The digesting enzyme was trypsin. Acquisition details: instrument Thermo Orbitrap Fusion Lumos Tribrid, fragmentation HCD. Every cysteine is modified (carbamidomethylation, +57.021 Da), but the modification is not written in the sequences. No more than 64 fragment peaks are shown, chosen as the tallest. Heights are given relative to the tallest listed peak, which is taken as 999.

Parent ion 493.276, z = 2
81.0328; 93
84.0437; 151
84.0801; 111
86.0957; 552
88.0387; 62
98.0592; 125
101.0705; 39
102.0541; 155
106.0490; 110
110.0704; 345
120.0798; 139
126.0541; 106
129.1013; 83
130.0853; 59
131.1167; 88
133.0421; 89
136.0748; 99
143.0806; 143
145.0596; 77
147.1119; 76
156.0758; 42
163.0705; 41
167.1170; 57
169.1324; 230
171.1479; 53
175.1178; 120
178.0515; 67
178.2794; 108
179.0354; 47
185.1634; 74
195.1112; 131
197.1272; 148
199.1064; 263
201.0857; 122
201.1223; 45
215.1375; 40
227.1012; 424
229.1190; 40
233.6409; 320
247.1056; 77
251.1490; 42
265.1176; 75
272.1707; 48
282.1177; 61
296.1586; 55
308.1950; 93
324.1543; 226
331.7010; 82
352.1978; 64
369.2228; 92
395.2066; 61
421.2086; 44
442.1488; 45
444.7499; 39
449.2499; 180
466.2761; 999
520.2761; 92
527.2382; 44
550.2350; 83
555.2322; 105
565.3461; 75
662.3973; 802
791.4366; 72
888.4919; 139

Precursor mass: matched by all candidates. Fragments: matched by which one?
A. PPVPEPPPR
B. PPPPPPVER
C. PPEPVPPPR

Choice C (PPEPVPPPR). Counting the matched b and y ions gives 10 for A, 5 for B and 15 for C.

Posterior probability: 99%
Fragment ions: y1 +R at 175.12, y2 +P at 272.17, y3 +P at 369.22, y4 +P at 466.28, y4 2+ at 233.64, y5 +V at 565.35, y6 +P at 662.40, y6 2+ at 331.70, y7 +E at 791.44, y8 +P at 888.49, y8 2+ at 444.75, b2 +PP at 195.11, b3 +E at 324.15, b4 +P at 421.21, b5 +V at 520.28, y3-NH3 at 352.20, y4-NH3 at 449.25, a2 at 167.12, a3 at 296.16, internal PV-CO at 169.13, internal PV at 197.13, internal PE-CO at 199.11, internal PE at 227.10, E-H2O immonium at 84.04, E immonium at 102.05